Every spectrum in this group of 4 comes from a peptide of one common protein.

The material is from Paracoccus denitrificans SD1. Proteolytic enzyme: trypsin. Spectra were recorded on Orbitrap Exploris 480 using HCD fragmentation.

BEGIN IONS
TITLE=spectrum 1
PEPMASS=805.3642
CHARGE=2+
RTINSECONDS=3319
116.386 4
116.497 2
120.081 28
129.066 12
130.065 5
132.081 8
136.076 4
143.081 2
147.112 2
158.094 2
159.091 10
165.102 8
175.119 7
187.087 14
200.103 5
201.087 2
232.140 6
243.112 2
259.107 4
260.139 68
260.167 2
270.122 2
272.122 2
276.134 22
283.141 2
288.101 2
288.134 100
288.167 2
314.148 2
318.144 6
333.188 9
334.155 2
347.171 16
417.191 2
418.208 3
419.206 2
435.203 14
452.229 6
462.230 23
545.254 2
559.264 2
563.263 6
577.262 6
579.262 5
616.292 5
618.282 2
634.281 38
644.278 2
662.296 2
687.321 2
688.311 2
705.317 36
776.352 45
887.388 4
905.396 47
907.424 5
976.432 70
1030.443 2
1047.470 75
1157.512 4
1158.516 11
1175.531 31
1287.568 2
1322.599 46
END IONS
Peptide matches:
1. TWFQAAEAAGDETGR (99%)
Annotation: b2 at 288.13 | y11 at 1047.47 | y10 at 976.43 | a2 at 260.14 | y9 at 905.40 | y13 at 1322.60 | y8 at 776.35 | y6 at 634.28 | y7 at 705.32 | y12 at 1175.53 | imm(F) at 120.08 | y4 at 462.23 | internal-FQ at 276.13 | internal-FQA at 347.17 | b3 at 435.20 | internal-AG at 129.07 | imm(W) at 159.09 | y3 at 333.19 | y1 at 175.12 | y2 at 232.14 | b4 at 563.26 | y5 at 577.26 | y12-H2O++ at 579.26 | b5-H2O at 616.29 | internal-QA at 200.10 | y12-H2O at 1157.51 | internal-FQAA at 418.21 | internal-AE at 201.09 | b6-NH3 at 688.31 | b2-H2O at 270.12 | internal-AAE at 272.12 | b6-H2O at 687.32 | internal-AA at 143.08 | b3-H2O at 417.19 | y11-NH3 at 1030.44 | internal-WF at 334.16 | b4-H2O at 545.25 | y1-NH3 at 158.09

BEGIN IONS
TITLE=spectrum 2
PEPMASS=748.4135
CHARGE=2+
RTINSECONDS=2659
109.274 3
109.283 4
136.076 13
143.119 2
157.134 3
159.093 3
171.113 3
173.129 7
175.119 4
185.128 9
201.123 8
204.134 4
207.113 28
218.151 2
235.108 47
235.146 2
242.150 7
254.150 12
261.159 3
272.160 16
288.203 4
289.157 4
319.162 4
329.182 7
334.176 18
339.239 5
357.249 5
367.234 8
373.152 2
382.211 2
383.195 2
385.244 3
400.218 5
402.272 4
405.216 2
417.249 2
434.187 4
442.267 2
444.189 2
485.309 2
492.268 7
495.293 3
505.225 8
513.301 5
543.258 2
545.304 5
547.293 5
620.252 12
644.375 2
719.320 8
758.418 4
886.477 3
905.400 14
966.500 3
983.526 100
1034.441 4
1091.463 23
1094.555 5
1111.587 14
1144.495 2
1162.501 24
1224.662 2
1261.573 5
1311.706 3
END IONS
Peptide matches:
1. LASLQPQNVQEIR (99%)
Annotation: y8 at 983.53 | b3 at 272.16 | y9 at 1111.59 | b3-H2O at 254.15 | b2 at 185.13 | b4-H2O at 367.23 | internal-SL at 201.12 | internal-SLQ at 329.18 | y8++ at 492.27 | internal-LQ at 242.15 | internal-SL-CO at 173.13 | y3-NH3 at 400.22 | y9-H2O++ at 547.29 | y9-NH3 at 1094.56 | a4 at 357.25 | y4 at 545.30 | b5 at 513.30 | y2 at 288.20 | y6 at 758.42 | y1 at 175.12 | a2 at 157.13 | b4 at 385.24 | y7 at 886.48 | y8-NH3 at 966.50 | b5-H2O at 495.29 | y11 at 1311.71 | y10 at 1224.66 | y5 at 644.38 | y3 at 417.25 | a5 at 485.31
Likely also present: AYVAGEWVDADDGK, charge 2, m/z 748.34; its peaks: y2 at 204.13 | b2 at 235.11 | y3 at 319.16 | b3 at 334.18 | b4 at 405.22 | y4 at 434.19 | y5 at 505.23 | y6 at 620.25 | y7 at 719.32 | y8 at 905.40 | y9 at 1034.44 | y10 at 1091.46 | y11 at 1162.50 | y12 at 1261.57

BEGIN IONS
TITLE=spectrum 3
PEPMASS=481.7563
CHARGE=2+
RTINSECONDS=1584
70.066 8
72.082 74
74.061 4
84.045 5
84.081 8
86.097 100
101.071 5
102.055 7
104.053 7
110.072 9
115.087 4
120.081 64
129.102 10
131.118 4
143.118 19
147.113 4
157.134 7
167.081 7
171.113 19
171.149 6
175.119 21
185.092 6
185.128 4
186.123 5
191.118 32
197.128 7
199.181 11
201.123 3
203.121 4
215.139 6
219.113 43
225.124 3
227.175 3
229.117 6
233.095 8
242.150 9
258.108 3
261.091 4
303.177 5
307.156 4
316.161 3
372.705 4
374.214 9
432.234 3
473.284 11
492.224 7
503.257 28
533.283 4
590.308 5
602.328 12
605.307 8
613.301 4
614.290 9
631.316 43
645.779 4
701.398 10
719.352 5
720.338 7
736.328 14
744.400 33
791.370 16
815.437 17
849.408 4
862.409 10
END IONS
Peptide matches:
1. FAIQEAQR (99%)
Annotation: imm(L/I) at 86.10 | imm(F) at 120.08 | b2 at 219.11 | y5 at 631.32 | y6 at 744.40 | a2 at 191.12 | y4 at 503.26 | y1 at 175.12 | y7 at 815.44 | y3 at 374.21 | y5-NH3 at 614.29 | internal-IQ at 242.15 | imm(E) at 102.06 | internal-AI-CO at 157.13 | imm(E-H2O) at 84.05 | y2 at 303.18 | imm(Q) at 101.07 | y5-H2O++ at 307.16 | internal-AI at 185.13 | y6++ at 372.71 | y5-H2O at 613.30 | internal-QE at 258.11 | y5++ at 316.16

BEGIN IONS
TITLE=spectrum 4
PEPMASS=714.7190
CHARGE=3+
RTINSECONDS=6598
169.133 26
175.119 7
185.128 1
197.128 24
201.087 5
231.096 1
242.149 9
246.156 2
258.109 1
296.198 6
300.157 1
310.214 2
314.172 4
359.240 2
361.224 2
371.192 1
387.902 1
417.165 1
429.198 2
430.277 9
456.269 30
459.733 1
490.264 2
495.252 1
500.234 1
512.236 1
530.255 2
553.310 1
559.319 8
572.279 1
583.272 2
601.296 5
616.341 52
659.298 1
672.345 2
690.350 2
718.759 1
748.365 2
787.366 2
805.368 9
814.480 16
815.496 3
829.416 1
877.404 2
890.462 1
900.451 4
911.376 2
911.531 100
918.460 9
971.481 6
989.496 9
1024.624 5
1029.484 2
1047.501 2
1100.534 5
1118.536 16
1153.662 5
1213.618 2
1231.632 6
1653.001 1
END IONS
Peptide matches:
1. AGLFTEADLAELPVVGEALAR (99%)
Annotation: y9 at 911.53 | y6 at 616.34 | y9++ at 456.27 | internal-PV-CO at 169.13 | internal-PV at 197.13 | y8 at 814.48 | b11 at 1118.54 | b9 at 918.46 | b10 at 989.50 | b3 at 242.15 | b8 at 805.37 | y4 at 430.28 | y5 at 559.32 | y1 at 175.12 | b10-H2O at 971.48 | internal-PVV at 296.20 | b12 at 1231.63 | b11-H2O at 1100.53 | b6-H2O at 601.30 | internal-EA at 201.09 | y11 at 1153.66 | y10 at 1024.62 | b9-H2O at 900.45 | internal-LAE at 314.17 | y3 at 359.24 | internal-EADL at 429.20 | b7 at 690.35 | y2 at 246.16 | b5 at 490.26 | b8-H2O at 787.37 | b12-H2O at 1213.62 | internal-LPV at 310.21 | a9 at 890.46 | internal-TE at 231.10 | internal-GEA at 258.11 | y6-NH3++ at 300.16 | internal-ADLA at 371.19 | internal-LA at 185.13

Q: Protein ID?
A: Deoxyguanosinetriphosphate triphosphohydrolase-like protein (Pden_0927, A1B0J4).

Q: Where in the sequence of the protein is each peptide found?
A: AGLFTEADLAELPVVGEALAR (208-228), LASLQPQNVQEIR (265-277), TWFQAAEAAGDETGR (339-353), FAIQEAQR (368-375).

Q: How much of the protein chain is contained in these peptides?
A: Residue count: 57 covered of 378 total (15%).